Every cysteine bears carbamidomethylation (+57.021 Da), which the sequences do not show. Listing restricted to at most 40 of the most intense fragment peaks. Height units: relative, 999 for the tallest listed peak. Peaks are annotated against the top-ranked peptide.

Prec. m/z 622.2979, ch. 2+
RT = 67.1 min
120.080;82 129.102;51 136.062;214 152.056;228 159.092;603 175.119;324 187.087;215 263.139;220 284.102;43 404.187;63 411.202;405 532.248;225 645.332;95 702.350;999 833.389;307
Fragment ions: 175.119 y1 +R, 404.187 y3 +ND, 532.248 y4 +Q, 645.332 y5 +L, 702.350 y6 +G, 833.389 y7 +M, 411.202 b3 +(pyro)-QLW, 159.092 immonium W
Top hit: (pyro)-QLWMGLQNDR (very strong)
Modified residues: cyclisation to pyroglutamate on the N-terminus | Elemental formula: C54H82N16O16S | Monoisotopic mass: 1242.5815 Da | Mass error: -0.2 ppm | Cleavages seen: 6 of 9 | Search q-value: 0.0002 | Source protein: Autophagy protein 5 (ATG5, Q9H1Y0) | Protein positions: 152-161 | Measured neutral mass: 1242.581 Da

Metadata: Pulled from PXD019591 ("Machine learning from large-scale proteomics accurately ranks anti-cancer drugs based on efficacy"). organism=Homo sapiens. Recorded for this sample: material: cancer cell line. The proteins had been digested by trypsin. The data come from Q Exactive Plus.